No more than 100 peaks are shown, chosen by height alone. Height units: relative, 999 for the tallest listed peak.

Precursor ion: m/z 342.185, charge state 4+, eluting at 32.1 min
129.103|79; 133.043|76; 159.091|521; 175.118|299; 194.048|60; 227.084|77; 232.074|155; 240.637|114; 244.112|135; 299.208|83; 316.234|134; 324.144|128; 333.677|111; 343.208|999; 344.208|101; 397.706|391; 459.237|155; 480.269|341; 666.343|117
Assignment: KVAC(cam)IGAWHPAR
Assignment confidence: 0.99
Modified residues: carbamidomethylation on C4 | Chemical formula: C61H96N20O14S | Calculated mass: 1364.7136 Da | Explained intensity: 61% | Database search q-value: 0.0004 | Measured neutral mass: 1364.711 Da | Order not shown by the fragments: K1-A3, G6-A7, H9-A11
Identified fragments:
| m/z | ion |
|---|---|
| 159.091 | immonium W |
| 397.706 | y7 2+ |
| 480.269 | y4 |
| 175.118 | y1 |
| 232.074 | internal AC(cam) |
| 459.237 | b4 |
| 324.144 | internal WH |
| 666.343 | y5 |
| 240.637 | y4 2+ |
| 333.677 | y5 2+ |
| 299.208 | b3 |
| 133.043 | immonium C(cam) |

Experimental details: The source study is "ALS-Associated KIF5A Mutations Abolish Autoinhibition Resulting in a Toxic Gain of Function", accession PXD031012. The sample was taken from Homo sapiens. Anti-V5 immunoprecipitation from transfected SK-N-AS lysates, soft elution, short SDS-PAGE, in-gel trypsin digestion; nanoAcquity C18 nanoLC, 90 min gradient, Q Exactive positive ESI, top-10 DDA with HCD. Sample conditions: strain: SK-N-AS; material: cell lysate; genotype: V5-KIF5A wild type; treatment: anti-V5 immunoprecipitation; time: 24 h after transfection; extract: V5 immunoprecipitate eluate; method: nanoLC C18, positive mode, DDA, Q Exactive. The protease here was trypsin.